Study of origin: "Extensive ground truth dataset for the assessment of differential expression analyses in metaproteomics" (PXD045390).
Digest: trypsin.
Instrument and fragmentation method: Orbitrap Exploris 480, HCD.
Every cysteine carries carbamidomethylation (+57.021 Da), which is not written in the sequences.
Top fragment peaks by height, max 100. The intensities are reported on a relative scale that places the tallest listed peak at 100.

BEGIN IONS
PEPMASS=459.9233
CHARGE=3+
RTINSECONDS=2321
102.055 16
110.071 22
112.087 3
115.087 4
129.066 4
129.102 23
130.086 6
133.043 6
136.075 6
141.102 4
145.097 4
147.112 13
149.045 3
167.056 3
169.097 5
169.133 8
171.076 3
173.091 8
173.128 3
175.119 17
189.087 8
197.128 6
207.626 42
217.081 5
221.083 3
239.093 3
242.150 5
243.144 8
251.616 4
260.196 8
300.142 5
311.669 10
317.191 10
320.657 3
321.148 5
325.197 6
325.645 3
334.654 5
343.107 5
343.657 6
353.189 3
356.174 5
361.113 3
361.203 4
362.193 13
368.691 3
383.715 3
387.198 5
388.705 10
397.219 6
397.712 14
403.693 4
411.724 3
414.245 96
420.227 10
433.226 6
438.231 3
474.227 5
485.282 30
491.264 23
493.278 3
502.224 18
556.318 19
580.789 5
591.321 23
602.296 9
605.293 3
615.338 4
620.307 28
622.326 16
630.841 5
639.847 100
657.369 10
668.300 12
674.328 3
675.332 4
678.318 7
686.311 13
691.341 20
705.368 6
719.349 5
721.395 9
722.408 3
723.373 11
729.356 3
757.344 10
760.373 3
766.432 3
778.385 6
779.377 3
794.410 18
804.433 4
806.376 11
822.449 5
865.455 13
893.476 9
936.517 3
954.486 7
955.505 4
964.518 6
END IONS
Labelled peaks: 175.119 y_1 +R; 317.191 y_3 +AA; 414.245 y_4 +P; 207.626 y_4++; 485.282 y_5 +A; 243.144 y_5++; 556.318 y_6 +A; 657.369 y_7 +T; 954.486 y_10 +PAE; 591.321 y_12++ +AR; 639.847 y_13++ +P; 197.128 b_2 +VP; 721.395 b_7; 361.203 b_7++; 822.449 b_8 +T; 411.724 b_8++; 893.476 b_9 +A; 964.518 b_10 +A; 397.219 y_4-NH3; 420.227 y_9-H2O++; 630.841 y_13-H2O++; 804.433 b_8-H2O; 169.133 a_2; 936.517 a_10; 141.102 int PA-CO; 145.097 int TA-CO; 169.097 int PA; 173.091 int TA; 325.197 int PAR; 622.326 int PARPAE; 102.055 imm E; 112.087 imm R-NH3
Top hit: VPARPAETAAPAAR
Confidence: 99%
Other possibilities: none in contention
Modified residues: none | Formula: C59H100N20O18 | Precursor error: -3.2 ppm | Share of listed intensity explained: 50% | Bonds covered: 9 of 13 | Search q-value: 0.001 | Observed mass: 1376.748 Da
Looks chimeric with: SEREPSAEACLK (3+, m/z 459.55): 147.112 y_1; 217.081 b_2; 260.196 y_2; 491.264 y_4; 502.224 b_4; 620.307 y_5; 686.311 b_6; 691.341 y_6; 757.344 b_7